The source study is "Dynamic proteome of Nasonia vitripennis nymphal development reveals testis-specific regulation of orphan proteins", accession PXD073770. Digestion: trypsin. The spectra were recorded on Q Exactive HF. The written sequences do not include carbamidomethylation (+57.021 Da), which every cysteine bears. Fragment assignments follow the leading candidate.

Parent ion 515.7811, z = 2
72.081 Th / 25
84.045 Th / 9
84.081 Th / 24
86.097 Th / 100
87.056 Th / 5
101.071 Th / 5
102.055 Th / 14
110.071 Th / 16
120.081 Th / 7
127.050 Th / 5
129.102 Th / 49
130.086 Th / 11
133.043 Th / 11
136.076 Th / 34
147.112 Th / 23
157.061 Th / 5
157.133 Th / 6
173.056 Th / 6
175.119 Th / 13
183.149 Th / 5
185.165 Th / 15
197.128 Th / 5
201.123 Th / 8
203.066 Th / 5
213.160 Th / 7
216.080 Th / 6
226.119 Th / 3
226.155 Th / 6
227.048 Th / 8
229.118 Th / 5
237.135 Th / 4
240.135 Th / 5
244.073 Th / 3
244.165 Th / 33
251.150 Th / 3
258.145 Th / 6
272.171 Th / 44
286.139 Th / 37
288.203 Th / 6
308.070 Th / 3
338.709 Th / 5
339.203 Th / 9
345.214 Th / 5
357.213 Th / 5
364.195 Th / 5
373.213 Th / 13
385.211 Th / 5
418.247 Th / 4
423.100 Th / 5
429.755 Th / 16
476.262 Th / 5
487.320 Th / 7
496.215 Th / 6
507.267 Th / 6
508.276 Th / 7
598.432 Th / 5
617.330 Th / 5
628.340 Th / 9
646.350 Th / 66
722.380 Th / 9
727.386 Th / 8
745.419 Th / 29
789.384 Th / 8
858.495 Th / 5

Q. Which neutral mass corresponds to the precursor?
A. First m/z − 1.00728, then × 2: 1029.548 Da.

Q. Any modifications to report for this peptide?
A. The answer is no.

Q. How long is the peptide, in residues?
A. The peptide is 9 residues long.

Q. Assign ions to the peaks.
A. imm. V = 72.081, imm. E-H2O = 84.045, imm. K-NH3 = 84.081, imm. L/I = 86.097, imm. E = 102.055, y1-H2O = 129.102, y1-NH3 = 130.086, y1 = 147.112, b2 = 173.056, internal-LV-CO = 185.165, internal-DL-CO = 201.123, internal-LV = 213.160, internal-DL = 229.118, a3 = 258.145, b3 = 286.139, a4 = 357.213, y6++ = 373.213, b4 = 385.211, y7++ = 429.755, precursor-NH3++ = 507.267, y5-H2O = 628.340, y5 = 646.350, y6 = 745.419, y7 = 858.495

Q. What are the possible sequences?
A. {"GDLVEVRDK": "confident, 99%"}

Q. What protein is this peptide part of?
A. 60S acidic ribosomal protein P0 (100114285, A0A7M7QVV3), residues 93 to 101.